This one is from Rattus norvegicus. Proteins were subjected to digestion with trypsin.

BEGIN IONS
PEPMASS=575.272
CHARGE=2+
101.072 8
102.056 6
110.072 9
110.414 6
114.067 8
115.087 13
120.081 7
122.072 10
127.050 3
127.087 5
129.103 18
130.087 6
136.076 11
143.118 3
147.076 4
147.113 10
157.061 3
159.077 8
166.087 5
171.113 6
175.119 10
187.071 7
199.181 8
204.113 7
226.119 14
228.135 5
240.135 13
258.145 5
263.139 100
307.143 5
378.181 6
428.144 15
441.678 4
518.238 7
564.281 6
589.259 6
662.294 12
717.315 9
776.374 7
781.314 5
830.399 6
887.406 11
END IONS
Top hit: KSC[Carbamidomethyl]AASGPQPF [80%]
Observed mass: 1148.529 Da
Peak annotations:
imm Q 101.072
imm F 120.081
y1 166.087
y2 263.139
b5 518.238
b7 662.294
b9 887.406